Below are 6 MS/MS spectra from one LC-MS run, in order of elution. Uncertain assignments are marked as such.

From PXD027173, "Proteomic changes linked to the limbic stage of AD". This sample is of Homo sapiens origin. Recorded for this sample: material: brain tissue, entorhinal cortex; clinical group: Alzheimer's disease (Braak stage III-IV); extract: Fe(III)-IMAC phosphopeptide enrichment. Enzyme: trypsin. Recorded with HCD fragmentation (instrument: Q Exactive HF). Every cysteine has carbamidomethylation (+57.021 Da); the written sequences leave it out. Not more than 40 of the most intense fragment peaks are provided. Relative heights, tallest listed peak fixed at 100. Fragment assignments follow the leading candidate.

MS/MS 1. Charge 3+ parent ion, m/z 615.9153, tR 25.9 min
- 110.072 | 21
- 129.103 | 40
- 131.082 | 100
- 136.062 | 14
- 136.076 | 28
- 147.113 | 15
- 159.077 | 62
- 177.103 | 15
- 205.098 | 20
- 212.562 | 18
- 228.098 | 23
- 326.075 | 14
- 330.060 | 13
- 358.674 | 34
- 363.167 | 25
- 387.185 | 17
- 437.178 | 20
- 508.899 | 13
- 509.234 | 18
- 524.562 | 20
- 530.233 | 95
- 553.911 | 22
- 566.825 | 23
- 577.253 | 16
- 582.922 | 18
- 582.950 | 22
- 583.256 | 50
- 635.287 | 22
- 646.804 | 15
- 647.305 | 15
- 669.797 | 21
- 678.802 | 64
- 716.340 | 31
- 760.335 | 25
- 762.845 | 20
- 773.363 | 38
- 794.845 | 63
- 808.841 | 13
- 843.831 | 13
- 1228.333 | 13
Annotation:
mz,ion
147.113,y1
716.340,y7
358.674,y7^2+
773.363,y8
387.185,y8^2+
635.287,y13^2+
678.802,y14^2+
760.335,y15^2+
843.831,y16^2+
159.077,b2
326.075,b3
129.103,y1-18
583.256,y12-17^2+
646.804,y14-64^2+
669.797,y14-18^2+
794.845,y16-98^2+
228.098,b3-98
131.082,a2
582.922,parent-98^3+
110.072,immonium H
136.076,immonium Y
647.305,y14-64^2+ isotope
Suggested sequence: SAS(ph)YSSGHSQGPGPNM(ox)GK as its M+1 isotope
Estimated confidence: 85%
Could also be: none
Chemical formula: C71H110N23O31PS; From protein: Apelin receptor (APLNR, P35414)

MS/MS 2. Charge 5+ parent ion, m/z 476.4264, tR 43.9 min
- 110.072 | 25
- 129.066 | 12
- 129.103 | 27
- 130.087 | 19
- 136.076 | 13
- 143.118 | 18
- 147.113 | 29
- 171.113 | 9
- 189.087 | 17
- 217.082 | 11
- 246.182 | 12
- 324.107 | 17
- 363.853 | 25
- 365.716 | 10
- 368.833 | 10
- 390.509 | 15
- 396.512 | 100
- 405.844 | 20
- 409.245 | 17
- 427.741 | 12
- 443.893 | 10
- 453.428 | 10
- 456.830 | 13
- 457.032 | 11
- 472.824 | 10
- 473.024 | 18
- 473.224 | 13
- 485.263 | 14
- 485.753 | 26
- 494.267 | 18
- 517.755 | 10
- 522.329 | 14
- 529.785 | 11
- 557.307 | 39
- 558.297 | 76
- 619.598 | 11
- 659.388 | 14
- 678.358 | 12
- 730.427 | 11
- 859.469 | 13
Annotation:
mz,ion
147.113,y1
246.182,y2
409.245,y3
522.329,y4
659.388,y5
730.427,y6
365.716,y6^2+
859.469,y7
494.267,y8^2+
529.785,y9^2+
558.297,y10^2+
324.107,b2
619.598,b16^3+
129.103,y1-18
130.087,y1-17
485.263,y8-18^2+
485.753,y8-17^2+
517.755,b9-98^2+
456.830,parent-98^5+
472.824,parent-18^5+
473.024,parent-17^5+
129.066,internal-GA
189.087,internal-N(deam)T-28
217.082,internal-N(deam)T
110.072,immonium H
136.076,immonium Y
457.032,parent-98^5+ isotope
473.224,parent-17^5+ isotope
Suggested sequence: RS(ph)PTHEKN(deam)TMGAQEAHIYVK
Estimated confidence: 90%
Could also be: none
Chemical formula: C98H157N30O35PS; Error: +2.9 ppm; From protein: Opalin (OPALIN, Q96PE5)

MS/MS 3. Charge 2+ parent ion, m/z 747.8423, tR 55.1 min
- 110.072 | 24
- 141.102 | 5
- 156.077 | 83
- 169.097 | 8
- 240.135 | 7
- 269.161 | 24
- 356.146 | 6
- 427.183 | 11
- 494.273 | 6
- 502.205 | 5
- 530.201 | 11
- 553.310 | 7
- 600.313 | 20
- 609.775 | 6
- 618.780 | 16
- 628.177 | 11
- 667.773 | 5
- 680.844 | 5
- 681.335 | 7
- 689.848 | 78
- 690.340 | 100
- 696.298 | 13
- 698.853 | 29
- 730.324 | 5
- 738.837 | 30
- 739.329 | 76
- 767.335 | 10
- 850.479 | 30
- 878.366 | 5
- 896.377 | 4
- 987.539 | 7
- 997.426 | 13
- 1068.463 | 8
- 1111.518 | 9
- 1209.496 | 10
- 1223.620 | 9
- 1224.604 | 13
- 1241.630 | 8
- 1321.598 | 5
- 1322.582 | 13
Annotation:
mz,ion
156.077,y1
269.161,y2
553.310,y6
850.479,y9
987.539,y10
494.273,y10^2+
600.313,y12^2+
628.177,b5-17
1209.496,b12-17
1241.630,b13-98
1321.598,b13-18
1322.582,b13-17
698.853,parent-98^2+
738.837,parent-18^2+
739.329,parent-17^2+
110.072,immonium H
Suggested sequence: QS(ph)PDHPTVGAGVLH
Estimated confidence: 90%
Could also be: none
Chemical formula: C61H96N19O23P; Error: +2.4 ppm; From protein: Microtubule-associated protein 1B (MAP1B, P46821)

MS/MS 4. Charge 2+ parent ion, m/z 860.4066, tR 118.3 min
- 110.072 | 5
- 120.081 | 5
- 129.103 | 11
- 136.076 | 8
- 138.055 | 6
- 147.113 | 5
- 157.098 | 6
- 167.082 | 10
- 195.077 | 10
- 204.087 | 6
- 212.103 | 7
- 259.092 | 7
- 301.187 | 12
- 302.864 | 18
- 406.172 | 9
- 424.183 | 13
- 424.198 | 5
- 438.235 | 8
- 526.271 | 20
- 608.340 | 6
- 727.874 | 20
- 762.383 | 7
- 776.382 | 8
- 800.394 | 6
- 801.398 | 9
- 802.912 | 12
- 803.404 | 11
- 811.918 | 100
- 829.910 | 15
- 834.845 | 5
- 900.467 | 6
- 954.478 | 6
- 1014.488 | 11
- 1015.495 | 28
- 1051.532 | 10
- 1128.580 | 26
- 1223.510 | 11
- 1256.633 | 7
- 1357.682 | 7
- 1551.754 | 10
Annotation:
mz,ion
147.113,y1
438.235,y4
800.394,y7
1014.488,y9
129.103,y1-18
608.340,b6-98
120.081,immonium F
Suggested sequence: VS(ph)PTQIDVSQFGSFK
Estimated confidence: 65%
Could also be: VSPT(ph)QIDVSQFGSFK 15%
From protein: Microtubule-associated protein 1B (MAP1B, P46821)

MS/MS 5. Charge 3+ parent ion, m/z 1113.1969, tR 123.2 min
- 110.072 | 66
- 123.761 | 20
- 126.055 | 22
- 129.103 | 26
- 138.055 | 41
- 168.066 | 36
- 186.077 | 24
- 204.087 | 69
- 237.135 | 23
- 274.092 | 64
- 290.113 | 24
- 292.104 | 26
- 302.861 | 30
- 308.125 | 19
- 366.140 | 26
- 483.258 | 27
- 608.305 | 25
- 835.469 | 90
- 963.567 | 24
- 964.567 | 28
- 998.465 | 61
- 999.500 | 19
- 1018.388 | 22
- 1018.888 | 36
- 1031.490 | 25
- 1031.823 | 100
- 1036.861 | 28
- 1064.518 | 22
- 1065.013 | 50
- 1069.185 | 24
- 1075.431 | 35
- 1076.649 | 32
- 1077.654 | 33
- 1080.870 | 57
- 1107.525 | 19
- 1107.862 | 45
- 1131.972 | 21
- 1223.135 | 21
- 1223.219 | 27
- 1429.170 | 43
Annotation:
mz,ion
483.258,y4
835.469,y8
963.567,y9
1076.649,y10
308.125,b3
1018.388,b17^2+
290.113,b3-18
1107.525,parent-17^3+
110.072,immonium H
964.567,y9 isotope
1018.888,b17^2+ isotope
1077.654,y10 isotope
1107.862,parent-17^3+ isotope
Suggested sequence: GSYMEVEDNRS(ph)QVETDDLILKPGVVHVID
Estimated confidence: 45%
Could also be: GSYMEVEDNRSQVET(ph)DDLILKPGVVHVID 10%

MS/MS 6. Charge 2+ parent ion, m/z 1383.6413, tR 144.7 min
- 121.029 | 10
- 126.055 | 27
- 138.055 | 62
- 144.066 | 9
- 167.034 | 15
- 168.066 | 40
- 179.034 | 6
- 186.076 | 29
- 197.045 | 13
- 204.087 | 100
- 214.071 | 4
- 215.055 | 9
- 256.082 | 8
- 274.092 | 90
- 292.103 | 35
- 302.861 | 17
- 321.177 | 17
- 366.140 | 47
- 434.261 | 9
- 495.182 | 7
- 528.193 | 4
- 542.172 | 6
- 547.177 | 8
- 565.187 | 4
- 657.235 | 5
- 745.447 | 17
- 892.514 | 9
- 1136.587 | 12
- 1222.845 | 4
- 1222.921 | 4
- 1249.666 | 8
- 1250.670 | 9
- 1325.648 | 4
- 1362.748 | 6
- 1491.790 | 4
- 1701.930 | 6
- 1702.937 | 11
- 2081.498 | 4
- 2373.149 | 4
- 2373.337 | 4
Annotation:
mz,ion
321.177,y3
434.261,y4
745.447,y7
892.514,y8
1136.587,y10
1249.666,y11
1362.748,y12
1491.790,y13
1701.930,y15
1250.670,y11 isotope
1702.937,y15 isotope
Suggested sequence: ETETFSDSS(ph)PIEIIDEFPTLISSK as its M+1 isotope
Estimated confidence: 50%
Could also be: ETETFSDS(ph)SPIEIIDEFPTLISSK as its M+1 isotope 15%; ETET(ph)FSDSSPIEIIDEFPTLISSK as its M+1 isotope 10%; ETETFS(ph)DSSPIEIIDEFPTLISSK as its M+1 isotope 10%
From protein: Reticulon-4 (RTN4, Q9NQC3)